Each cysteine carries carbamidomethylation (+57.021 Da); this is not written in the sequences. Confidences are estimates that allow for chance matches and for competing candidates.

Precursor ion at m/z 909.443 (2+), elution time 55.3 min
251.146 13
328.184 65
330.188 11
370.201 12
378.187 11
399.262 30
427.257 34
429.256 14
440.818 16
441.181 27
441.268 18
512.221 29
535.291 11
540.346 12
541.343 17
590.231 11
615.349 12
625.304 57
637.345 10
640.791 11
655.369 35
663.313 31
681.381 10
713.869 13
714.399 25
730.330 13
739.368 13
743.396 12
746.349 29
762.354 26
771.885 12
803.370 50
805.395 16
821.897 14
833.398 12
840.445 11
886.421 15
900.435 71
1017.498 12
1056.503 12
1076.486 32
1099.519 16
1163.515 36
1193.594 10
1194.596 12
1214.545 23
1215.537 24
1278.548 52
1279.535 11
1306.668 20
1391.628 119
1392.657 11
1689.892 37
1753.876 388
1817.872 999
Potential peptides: {"LVDVLDSGDAAHLAM(+15.99)M(+15.99)K": "near certain, 99%"}
Measured neutral mass: 1816.871 Da
Assignments: b3 = 328.184; a4 = 399.262; b4 = 427.257; y3 = 441.181; y4 = 512.221; b5 = 540.346; y5 = 625.304; b6-H2O = 637.345; b6 = 655.369; y6 = 762.354; y15++ = 803.370; y7 = 833.398; y8-CH4SO = 840.445; prec-H2O++ = 900.435; b11 = 1056.503; y10 = 1076.486; y11-CH4SO = 1099.519; y11 = 1163.515; b12 = 1193.594; b12 isotope = 1194.596; y12-CH4SO = 1214.545; y12 = 1278.548; b13 = 1306.668; y13 = 1391.628; prec = 1817.872

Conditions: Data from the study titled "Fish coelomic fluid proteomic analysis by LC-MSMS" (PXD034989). Enzyme: trypsin. Acquisition instrument: timsTOF Pro.